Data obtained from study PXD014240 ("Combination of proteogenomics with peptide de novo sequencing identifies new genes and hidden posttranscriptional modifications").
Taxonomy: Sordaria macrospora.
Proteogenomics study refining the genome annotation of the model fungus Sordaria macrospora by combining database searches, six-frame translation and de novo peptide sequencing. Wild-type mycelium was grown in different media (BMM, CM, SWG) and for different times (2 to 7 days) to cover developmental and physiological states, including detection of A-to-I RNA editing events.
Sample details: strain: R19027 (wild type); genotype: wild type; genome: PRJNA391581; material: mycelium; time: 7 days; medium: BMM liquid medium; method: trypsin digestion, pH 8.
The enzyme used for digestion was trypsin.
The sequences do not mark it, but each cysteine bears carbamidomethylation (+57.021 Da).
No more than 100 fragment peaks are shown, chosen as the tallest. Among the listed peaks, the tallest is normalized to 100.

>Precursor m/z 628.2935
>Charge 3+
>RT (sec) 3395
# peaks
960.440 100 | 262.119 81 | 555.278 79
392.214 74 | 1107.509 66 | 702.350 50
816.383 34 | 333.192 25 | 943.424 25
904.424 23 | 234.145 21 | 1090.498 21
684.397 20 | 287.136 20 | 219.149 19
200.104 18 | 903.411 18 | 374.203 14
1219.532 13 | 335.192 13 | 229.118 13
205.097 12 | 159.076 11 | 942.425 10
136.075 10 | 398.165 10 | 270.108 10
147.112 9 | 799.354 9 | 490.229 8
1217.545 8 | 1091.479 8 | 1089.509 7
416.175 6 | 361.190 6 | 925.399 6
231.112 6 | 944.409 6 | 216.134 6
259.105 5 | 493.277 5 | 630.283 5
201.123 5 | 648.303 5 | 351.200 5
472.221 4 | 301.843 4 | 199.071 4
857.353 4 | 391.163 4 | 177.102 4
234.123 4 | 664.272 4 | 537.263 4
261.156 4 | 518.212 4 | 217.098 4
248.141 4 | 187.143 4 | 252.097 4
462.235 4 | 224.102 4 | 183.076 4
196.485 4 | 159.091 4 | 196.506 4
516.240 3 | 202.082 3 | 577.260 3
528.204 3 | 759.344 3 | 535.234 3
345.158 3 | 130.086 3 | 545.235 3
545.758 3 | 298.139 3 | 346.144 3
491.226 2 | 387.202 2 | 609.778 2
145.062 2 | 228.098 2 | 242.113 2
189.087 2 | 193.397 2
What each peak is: 960.440 = y9; 262.119 = b3; 555.278 = y5; 392.214 = y4; 1107.509 = y10; 702.350 = y6; 816.383 = y7; 333.192 = a4; 943.424 = y9-NH3; 904.424 = y17-H2O^2; 234.145 = y2; 287.136 = internal SAQ; 200.104 = internal AQ; 903.411 = y8; 374.203 = y4-H2O; 335.192 = y3; 229.118 = internal VE; 205.097 = internal GF; 159.076 = internal SA; 942.425 = y9-H2O; 136.075 = imm Y; 147.112 = y1; 799.354 = y7-NH3; 490.229 = b5; 1217.545 = y11-H2O; 1089.509 = y10-H2O; 416.175 = internal ESAQ; 361.190 = b4; 216.134 = y2-H2O; 259.105 = internal GSN; 630.283 = b7-H2O; 201.123 = internal VE-CO; 648.303 = b7; 472.221 = b5-H2O; 177.102 = internal GF-CO; 234.123 = a3; 537.263 = y5-H2O; 462.235 = a5; 202.082 = internal SN; 577.260 = b6; 130.086 = y1-NH3; 609.778 = y11-NH3^2; 145.062 = internal GS; 189.087 = internal TS
Sequence: GGFVESAQFGSNFYGTSK
Probability correct: 0.99
Mods: none
Error: +2.8 ppm
Bond coverage: 15 of 17
Source protein: guanylate kinase (SMACR_01050, A0A8S8ZW15)
Position in protein: 92-109
Neutral mass: 1881.859 Da
Order taken from the database: G1-F3